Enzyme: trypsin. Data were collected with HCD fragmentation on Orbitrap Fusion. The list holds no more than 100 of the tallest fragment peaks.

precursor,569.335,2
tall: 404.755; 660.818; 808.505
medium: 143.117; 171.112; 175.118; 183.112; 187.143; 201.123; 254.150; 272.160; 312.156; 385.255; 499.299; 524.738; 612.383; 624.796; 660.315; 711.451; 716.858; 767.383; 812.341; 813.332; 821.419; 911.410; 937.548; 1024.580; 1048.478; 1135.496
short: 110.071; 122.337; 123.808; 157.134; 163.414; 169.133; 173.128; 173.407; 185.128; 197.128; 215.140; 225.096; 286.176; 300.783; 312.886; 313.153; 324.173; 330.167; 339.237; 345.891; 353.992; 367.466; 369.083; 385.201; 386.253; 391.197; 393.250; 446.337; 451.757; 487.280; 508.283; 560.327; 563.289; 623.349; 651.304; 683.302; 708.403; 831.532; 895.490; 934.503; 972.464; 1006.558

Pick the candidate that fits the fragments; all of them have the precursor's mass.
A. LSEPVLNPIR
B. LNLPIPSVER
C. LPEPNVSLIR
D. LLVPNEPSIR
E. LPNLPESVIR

The answer is LSEPVLNPIR, option A. Matched ions (b and y): 11 for A, 2 for B, 2 for C, 2 for D and 2 for E.

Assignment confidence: 99%
Assignments: {"808.505": "y7", "404.755": "y7++", "612.383": "y5", "499.299": "y4", "312.156": "b3-H2O", "1024.580": "y9", "385.255": "y3", "937.548": "y8", "183.112": "b2-H2O", "711.451": "y6", "201.123": "b2", "175.118": "y1", "169.133": "int PV-CO", "173.128": "a2", "197.128": "int PV", "560.327": "p-H2O++", "330.167": "b3"}